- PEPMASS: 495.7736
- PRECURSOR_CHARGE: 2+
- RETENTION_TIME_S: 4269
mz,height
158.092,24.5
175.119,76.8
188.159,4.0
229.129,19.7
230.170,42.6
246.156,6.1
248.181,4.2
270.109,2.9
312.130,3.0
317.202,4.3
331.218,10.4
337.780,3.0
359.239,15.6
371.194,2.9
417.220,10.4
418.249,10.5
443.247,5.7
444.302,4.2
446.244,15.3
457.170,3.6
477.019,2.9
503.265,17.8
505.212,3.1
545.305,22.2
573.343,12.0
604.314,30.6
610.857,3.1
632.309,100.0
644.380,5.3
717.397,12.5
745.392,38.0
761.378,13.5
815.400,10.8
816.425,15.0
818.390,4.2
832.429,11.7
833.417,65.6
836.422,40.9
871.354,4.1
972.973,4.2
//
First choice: [TMT6plex]-SEGEIAR, probability 0.98
PTMs: a TMT 6/10/11-plex tag on the N-terminus | Monoisotopic mass: 989.5345 Da | Explained intensity: 66% | Cleavages seen: 6 of 6 | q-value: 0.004 | Protein match: Rab GDP dissociation inhibitor beta (GDI2, P50395) | Location: 270-276 | Neutral mass: 989.533 Da
Marked peaks: 175.119: y1 | 246.156: y2 | 359.239: y3 | 545.305: y5 | 317.202: b1 | 446.244: b2 | 503.265: b3 | 632.309: b4 | 745.392: b5 | 816.425: b6 | 158.092: y1-NH3 | 229.129: y2-NH3 | 418.249: a2 | 604.314: a4 | 717.397: a5 | 371.194: int. GEIA | 230.170: cleaved tag

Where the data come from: The sample was sourced from Homo sapiens. Cryo-pulverized tissue lysed in 8 M urea, reduced, alkylated, LysC/trypsin digested, TMT 10-plex labelled, high-pH reversed-phase fractionated (24 fractions), nanoLC C18 50 cm, 180 min gradient, Q Exactive DDA HCD. Digestion was done with trypsin. Run on Q Exactive, fragmented with HCD.